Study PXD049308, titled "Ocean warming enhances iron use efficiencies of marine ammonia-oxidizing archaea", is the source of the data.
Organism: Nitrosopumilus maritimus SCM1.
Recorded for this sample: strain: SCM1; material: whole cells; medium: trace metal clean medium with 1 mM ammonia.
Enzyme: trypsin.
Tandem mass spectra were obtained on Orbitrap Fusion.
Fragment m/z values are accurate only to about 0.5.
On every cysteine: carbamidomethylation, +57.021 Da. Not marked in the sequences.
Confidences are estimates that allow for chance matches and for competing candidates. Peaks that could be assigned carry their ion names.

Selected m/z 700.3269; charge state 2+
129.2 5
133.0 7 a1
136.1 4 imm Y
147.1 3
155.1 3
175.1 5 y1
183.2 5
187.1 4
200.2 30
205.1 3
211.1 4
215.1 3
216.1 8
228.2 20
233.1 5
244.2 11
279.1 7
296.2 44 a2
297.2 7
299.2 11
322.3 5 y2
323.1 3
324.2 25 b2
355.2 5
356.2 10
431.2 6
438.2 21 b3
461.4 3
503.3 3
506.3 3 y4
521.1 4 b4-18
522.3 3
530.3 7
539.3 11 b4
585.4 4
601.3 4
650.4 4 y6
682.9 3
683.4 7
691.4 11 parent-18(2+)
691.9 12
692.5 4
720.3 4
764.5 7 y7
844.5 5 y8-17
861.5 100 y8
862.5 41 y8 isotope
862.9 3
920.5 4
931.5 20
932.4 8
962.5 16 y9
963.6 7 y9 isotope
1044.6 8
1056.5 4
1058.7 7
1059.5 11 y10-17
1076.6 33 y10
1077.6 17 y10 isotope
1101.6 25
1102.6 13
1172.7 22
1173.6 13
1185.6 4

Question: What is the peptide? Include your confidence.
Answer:
- CYNTPNGSAIFR | almost certain

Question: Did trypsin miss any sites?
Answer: None were missed.

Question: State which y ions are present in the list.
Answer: y1, y2, y4, y6, y7, y8, y9 and y10.

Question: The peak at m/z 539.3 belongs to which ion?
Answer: For m/z 539.3, the assignment is b4: the first 4 residues (CYNT), charge 1+.